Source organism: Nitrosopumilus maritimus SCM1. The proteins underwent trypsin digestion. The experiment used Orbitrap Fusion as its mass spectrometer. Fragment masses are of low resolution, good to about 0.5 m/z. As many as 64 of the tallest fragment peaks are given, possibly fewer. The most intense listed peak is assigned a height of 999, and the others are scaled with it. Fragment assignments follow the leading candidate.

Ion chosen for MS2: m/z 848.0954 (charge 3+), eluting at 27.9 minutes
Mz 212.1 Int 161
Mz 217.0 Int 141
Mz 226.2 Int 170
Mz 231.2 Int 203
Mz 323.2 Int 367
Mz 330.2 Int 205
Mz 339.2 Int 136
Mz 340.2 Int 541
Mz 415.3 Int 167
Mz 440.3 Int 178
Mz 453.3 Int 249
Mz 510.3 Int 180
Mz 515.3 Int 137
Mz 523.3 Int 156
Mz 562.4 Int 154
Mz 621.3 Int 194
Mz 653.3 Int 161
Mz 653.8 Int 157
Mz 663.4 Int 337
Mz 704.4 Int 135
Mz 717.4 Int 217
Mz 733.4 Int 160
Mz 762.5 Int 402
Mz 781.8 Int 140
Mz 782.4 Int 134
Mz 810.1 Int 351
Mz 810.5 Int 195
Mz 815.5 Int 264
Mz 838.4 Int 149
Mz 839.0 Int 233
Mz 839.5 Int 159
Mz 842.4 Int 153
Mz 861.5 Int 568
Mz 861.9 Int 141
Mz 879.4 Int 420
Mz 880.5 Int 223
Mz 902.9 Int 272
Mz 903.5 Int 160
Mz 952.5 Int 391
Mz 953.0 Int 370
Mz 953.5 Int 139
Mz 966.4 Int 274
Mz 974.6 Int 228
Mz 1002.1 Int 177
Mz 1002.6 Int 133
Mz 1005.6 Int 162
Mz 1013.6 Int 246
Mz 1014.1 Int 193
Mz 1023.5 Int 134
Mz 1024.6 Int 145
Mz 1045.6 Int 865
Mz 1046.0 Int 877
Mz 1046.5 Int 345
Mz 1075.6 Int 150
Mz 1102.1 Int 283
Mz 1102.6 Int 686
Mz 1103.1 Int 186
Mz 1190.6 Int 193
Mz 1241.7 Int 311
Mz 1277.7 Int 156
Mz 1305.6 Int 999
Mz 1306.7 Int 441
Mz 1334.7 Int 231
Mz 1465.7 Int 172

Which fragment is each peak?
212.1 b2; 323.2 b3-NH3; 340.2 b3; 440.3 y7²⁺; 453.3 b4; 523.3 b5-NH3; 621.3 b6-H2O; 653.3 y11²⁺; 717.4 y12²⁺; 781.8 y13²⁺; 810.1 y21³⁺; 838.4 y14²⁺; 839.5 a8; 842.4 prec-H2O³⁺; 879.4 y7; 880.5 y7 M+1; 902.9 y15²⁺; 952.5 y16²⁺; 966.4 y8; 1002.1 y17²⁺; 1045.6 y18²⁺; 1102.1 y19²⁺; 1190.6 y10-H2O; 1305.6 y11; 1306.7 y11 M+1; 1334.7 b12

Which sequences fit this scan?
{"NPQISVVEIEKPELSPSVM[+15.9949]C[+57.0215]NR": 0.99}

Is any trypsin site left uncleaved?
It has none.

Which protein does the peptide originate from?
Small ribosomal subunit protein uS3 (rps3, A9A5I9), residues 77 to 98.

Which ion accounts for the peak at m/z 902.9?
The annotation at m/z 902.9 is y15²⁺, which stands for the last 15 residues (EIEKPELSPSVMCNR), charge 2+.

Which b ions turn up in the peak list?
b2, b3, b4 and b12.